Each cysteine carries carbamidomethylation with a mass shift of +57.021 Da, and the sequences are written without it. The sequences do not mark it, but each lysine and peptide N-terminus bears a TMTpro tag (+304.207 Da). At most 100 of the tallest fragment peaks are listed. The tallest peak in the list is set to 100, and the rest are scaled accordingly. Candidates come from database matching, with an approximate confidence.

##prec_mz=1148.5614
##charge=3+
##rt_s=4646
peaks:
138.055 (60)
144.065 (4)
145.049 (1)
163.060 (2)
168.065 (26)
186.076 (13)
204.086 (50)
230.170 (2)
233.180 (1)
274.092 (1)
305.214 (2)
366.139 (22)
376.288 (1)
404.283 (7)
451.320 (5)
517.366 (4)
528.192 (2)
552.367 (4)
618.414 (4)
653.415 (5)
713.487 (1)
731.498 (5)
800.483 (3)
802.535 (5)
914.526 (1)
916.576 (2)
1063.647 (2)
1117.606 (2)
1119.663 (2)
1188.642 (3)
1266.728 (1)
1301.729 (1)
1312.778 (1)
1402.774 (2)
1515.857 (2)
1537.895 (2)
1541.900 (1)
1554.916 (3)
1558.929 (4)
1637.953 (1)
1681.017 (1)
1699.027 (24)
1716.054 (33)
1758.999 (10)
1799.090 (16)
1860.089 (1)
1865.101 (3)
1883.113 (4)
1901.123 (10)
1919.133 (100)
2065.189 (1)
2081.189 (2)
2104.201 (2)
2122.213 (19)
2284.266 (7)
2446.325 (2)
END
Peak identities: 138.055 (HexNAc fragment oxonium), 144.065 (HexNAc fragment oxonium), 168.065 (HexNAc-2H2O oxonium), 186.076 (HexNAc-H2O oxonium), 204.086 (HexNAc oxonium), 305.214 (whole tag), 366.139 (HexHexNAc oxonium), 376.288 (a_1), 404.283 (b_1), 451.320 (y_1), 517.366 (b_2), 528.192 (Hex2HexNAc oxonium), 552.367 (y_2), 618.414 (b_3), 653.415 (y_3), 713.487 (b_4-H2O), 731.498 (b_4), 800.483 (y_4), 802.535 (b_5), 914.526 (y_5), 916.576 (b_6), 1063.647 (b_7), 1312.778 (y_9), 1716.054 (Y0), 1919.133 (Y1), 2065.189 (Y1+Fuc), 2122.213 (Y2), 2284.266 (Y3), 2446.325 (Y4)
Shortlist:
1. VLTLAN[+1727.6130]FTTK (90%)
Mods: an N-glycan of composition HexNAc3Hex6Fuc1 on N6; Molecular formula: C133[13C]14H245N17[15N]4O70; Theoretical neutral mass: 3442.6608 Da; Explained intensity: 79%; Backbone bonds with an ion: 9 of 9; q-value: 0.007; Source protein: Thy-1 membrane glycoprotein (Thy1, P01830); Residues: 88-97; Protein's organism: Rattus norvegicus; Order not shown by the fragments: none

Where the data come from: The sample analysed here came from Rattus norvegicus. For digestion, trypsin was used. Data acquired on Q Exactive HF.